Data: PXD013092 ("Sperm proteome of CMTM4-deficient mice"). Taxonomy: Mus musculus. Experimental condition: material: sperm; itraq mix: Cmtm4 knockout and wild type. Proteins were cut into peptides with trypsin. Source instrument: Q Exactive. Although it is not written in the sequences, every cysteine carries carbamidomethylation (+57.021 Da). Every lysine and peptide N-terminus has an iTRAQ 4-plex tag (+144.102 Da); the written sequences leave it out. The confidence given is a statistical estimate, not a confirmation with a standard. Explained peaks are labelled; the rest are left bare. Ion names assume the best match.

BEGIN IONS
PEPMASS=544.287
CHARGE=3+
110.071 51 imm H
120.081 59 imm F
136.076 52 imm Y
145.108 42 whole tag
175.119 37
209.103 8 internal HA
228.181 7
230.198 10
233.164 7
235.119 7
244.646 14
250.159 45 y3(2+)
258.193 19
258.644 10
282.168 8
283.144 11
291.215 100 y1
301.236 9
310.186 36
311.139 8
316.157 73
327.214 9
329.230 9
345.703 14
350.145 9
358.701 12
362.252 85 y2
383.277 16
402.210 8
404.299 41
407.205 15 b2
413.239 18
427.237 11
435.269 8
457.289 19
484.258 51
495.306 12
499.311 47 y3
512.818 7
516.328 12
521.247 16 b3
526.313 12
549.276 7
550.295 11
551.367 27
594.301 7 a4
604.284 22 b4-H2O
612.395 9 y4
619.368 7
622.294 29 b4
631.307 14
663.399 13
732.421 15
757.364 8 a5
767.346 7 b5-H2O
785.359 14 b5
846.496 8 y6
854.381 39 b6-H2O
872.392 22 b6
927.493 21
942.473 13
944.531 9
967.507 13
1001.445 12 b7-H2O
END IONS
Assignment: FDNTYSFIHAK [0.99]
Modifications: only the fixed ones
Calculated mass: 1629.8395 Da
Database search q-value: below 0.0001
Species: Mus musculus
Precursor neutral mass: 1629.839 Da